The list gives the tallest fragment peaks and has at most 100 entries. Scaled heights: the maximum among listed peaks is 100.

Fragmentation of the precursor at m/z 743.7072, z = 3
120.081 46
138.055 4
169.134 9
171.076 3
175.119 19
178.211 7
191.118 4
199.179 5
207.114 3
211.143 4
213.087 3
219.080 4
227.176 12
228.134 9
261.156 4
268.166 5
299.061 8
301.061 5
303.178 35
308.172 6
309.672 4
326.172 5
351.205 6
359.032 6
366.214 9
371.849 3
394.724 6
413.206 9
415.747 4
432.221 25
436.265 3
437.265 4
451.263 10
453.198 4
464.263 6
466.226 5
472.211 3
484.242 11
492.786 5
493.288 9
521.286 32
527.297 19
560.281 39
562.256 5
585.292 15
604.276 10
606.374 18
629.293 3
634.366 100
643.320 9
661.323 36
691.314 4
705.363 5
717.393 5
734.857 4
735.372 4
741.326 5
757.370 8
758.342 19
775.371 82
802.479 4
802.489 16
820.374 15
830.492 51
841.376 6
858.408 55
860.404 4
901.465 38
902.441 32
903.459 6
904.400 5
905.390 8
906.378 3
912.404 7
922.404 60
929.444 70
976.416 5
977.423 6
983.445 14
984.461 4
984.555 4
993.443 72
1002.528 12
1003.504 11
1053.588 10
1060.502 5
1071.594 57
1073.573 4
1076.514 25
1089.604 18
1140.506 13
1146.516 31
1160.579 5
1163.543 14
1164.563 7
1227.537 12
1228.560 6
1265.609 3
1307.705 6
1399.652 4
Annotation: 120.081 immonium F, 175.119 y(1), 211.143 int LP, 219.080 int AM[Oxidation], 228.134 b(2), 268.166 int GLP, 303.178 y(2), 308.172 int HGL, 366.214 b(7)²⁺, 415.747 b(8)²⁺, 432.221 y(3), 436.265 a(4), 451.263 b(9)²⁺, 453.198 y(7)-NH3²⁺, 464.263 b(4), 492.786 b(10)-H2O²⁺, 493.288 a(5), 521.286 b(5), 560.281 y(4), 562.256 y(9)-NH3²⁺, 606.374 a(6), 634.366 b(6), 643.320 y(5)-H2O, 661.323 y(5), 691.314 y(12)-H2O²⁺, 757.370 y(6)-H2O, 758.342 y(6)-NH3, 775.371 y(6), 802.489 a(8), 830.492 b(8), 858.408 y(7)-CH4SO, 904.400 y(7)-H2O, 905.390 y(7)-NH3, 922.404 y(7), 929.444 y(8)-CH4SO, 976.416 y(8)-NH3, 977.423 y(8)-NH3 13C, 984.555 b(10)-H2O, 993.443 y(8), 1071.594 b(11)-H2O, 1076.514 y(9)-CH4SO, 1089.604 b(11), 1140.506 y(9), 1163.543 y(10)-CH4SO, 1227.537 y(10), 1307.705 b(13)
Peptide candidates:
  LNVHGLPVATSFAM[Oxidation]NTQEQR, probability 99%
PTMs: oxidation on M14 | Calculated monoisotopic mass: 2228.1008 Da | Precursor error: -0.5 ppm | Share of listed intensity explained: 71% | Taxon: Trichoplusia ni | Measured neutral mass: 2228.100 Da | Order not shown by the fragments: L1-N2, V3-H4

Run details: Organisms in this study: Spodoptera frugiperda and Trichoplusia ni. Sample details: strain: High Five; material: cells; extract: tryptic peptides, high pH reversed-phase prefractionated; method: MaxQuant Andromeda peak list, HCD FTMS. The proteins had been digested by trypsin. Peaks come from MaxQuant's processed lists, in which most multiply charged fragments are given as 1+.